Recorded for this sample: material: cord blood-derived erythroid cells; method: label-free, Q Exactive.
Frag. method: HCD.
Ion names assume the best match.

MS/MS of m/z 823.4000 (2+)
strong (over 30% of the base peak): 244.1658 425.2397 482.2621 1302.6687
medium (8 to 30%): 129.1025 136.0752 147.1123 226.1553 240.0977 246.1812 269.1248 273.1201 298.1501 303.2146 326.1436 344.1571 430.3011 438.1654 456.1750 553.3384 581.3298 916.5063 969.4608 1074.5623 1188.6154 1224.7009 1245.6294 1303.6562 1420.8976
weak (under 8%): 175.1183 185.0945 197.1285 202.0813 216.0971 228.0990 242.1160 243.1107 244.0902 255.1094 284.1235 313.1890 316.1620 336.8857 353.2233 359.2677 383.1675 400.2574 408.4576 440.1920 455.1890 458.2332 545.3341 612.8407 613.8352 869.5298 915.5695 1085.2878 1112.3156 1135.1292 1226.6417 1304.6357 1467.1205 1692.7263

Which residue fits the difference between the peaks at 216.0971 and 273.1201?
Measured gap 57.0230 versus residue mass 57.0215: a match to glycine (G).

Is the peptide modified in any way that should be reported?
Yes. Present: deamidation on Q13.

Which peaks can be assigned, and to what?
y1 at 147.1123 | y2 at 246.1812 | y3 at 359.2677 | y4 at 430.3011 | y5 at 545.3341 | y8 at 916.5063 | y10 at 1074.5623 | y12 at 1188.6154 | y13 at 1245.6294 | y14 at 1302.6687 | b3 at 216.0971 | b4 at 273.1201 | b5 at 344.1571 | y1-H2O at 129.1025 | b4-H2O at 255.1094 | b5-H2O at 326.1436 | b6-H2O at 383.1675 | b7-H2O at 440.1920 | a5 at 316.1620 | int. GSG at 202.0813 | int. GAGG at 243.1107

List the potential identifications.
1. AGSGAGGGGSAEQ[+0.9840]LDALVK [probable, 90%]

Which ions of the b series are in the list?
b3, b4 and b5.

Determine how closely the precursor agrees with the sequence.
The computed m/z is 823.4050; the error is therefore -6.1 ppm.